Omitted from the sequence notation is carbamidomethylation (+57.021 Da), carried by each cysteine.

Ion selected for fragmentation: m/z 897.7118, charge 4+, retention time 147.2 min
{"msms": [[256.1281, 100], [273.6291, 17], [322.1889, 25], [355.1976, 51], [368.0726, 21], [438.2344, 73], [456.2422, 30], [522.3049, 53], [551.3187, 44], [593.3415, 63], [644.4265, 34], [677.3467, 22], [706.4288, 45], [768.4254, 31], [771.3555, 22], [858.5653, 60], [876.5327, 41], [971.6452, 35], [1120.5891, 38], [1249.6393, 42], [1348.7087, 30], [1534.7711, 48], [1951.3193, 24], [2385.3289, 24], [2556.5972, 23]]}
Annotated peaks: y2 at 322.19, y4 at 522.30, y5 at 593.34, y6 at 706.43, y8 at 876.53, y10 at 1120.59, y11 at 1249.64, y12 at 1348.71, y14 at 1534.77, b3 at 256.13, b4 at 355.20, b5 at 456.24, b8 at 768.43, b5-H2O at 438.23, b6-H2O at 551.32
Ranked matches:
- [+42.0106]-AAAVTLQASPTASATATATAAALGEVEDEGLLASLFR	high
PTMs: acetylation on the N-terminus
Precursor neutral mass: 3586.818 Da

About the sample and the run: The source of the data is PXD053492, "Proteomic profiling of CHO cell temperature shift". The sample material stems from Cricetulus griseus. Conditions of this sample: strain: CHO-K1 (monoclonal antibody producing); material: cells; medium: SFM-II; treatment: temperature shift to 31 °C. Digestion enzyme: trypsin. Measured on Orbitrap Eclipse (HCD).